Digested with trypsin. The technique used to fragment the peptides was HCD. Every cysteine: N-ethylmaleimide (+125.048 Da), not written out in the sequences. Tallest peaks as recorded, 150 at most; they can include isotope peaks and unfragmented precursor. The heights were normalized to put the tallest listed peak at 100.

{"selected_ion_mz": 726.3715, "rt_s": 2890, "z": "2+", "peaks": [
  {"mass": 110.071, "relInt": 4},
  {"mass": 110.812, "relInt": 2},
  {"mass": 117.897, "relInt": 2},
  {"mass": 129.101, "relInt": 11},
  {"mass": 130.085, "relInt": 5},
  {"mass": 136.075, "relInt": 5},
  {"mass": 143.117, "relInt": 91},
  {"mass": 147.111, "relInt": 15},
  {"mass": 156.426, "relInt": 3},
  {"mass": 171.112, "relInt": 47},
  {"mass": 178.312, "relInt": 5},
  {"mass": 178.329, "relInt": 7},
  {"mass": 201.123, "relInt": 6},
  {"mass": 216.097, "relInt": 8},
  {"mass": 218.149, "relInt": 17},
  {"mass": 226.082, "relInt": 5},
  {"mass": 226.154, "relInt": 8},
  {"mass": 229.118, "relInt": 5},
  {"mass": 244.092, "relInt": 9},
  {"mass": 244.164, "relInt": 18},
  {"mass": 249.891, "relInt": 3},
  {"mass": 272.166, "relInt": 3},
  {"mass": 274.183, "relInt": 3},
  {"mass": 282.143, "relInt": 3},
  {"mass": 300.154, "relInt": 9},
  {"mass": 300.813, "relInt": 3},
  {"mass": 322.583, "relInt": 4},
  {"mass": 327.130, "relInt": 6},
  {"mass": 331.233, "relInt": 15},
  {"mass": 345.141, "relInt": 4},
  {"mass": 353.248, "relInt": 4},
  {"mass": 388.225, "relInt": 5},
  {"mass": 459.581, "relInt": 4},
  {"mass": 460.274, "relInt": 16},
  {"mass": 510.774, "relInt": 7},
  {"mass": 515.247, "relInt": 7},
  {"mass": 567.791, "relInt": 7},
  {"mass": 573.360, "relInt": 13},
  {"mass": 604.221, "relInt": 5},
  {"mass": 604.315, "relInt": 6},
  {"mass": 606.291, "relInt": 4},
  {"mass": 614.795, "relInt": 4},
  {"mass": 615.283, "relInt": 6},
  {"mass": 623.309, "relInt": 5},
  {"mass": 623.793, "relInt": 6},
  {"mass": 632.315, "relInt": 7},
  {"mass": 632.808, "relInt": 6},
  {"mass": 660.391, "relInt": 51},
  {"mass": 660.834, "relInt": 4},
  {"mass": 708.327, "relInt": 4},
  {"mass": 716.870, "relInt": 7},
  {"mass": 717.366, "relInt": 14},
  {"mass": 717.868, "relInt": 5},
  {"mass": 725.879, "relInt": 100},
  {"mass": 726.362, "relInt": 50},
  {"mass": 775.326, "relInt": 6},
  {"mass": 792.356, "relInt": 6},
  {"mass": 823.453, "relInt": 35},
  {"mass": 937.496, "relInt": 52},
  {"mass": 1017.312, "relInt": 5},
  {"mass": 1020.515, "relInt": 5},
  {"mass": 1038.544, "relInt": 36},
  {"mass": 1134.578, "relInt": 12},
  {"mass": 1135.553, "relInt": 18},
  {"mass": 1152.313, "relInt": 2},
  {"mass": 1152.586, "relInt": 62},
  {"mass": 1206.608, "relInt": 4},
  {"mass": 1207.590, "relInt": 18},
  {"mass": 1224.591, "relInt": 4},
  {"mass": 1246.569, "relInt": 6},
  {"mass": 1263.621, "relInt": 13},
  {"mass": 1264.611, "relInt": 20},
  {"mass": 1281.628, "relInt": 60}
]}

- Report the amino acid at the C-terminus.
  K (lysine).

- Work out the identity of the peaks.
    147.111 y1
  218.149 y2
  331.233 y3
  460.274 y4
  573.360 y5
  660.391 y6
  823.453 y7
  937.496 y8
  1038.544 y9
  1152.586 y10
  1281.628 y11
  171.112 b2
  300.154 b3
  515.247 b5
  792.356 b7
  129.101 y1-H2O
  130.085 y1-NH3
  201.123 y2-NH3
  510.774 y9-H2O²⁺
  1134.578 y10-H2O
  1135.553 y10-NH3
  567.791 y10-H2O²⁺
  1263.621 y11-H2O
  1264.611 y11-NH3
  632.315 y11-H2O²⁺
  632.808 y11-NH3²⁺
  282.143 b3-H2O
  775.326 b7-NH3
  143.117 a2
  717.366 precursor-H2O²⁺
  216.097 NT internal
  226.082 EN-H2O internal
  229.118 VE internal
  244.092 EN internal
  327.130 ENT-H2O internal
  345.141 ENT internal
  136.075 imm Y
  717.868 precursor-H2O²⁺ iso1

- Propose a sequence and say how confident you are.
  * AVENTNYSLELAK, probability 99%

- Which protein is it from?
  Fimbrin (RHTO0S_31e00364g, A0A061BK08, Rhodotorula toruloides), residues 500 to 512; it is shared, with other genes numbering 1.

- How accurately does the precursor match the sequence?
  Referenced to the computed m/z of 726.3725, the error is -1.3 ppm.

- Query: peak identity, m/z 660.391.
  m/z 660.391 represents y6, namely the last 6 residues (SLELAK), charge 1+.

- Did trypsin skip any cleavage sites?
  It has none.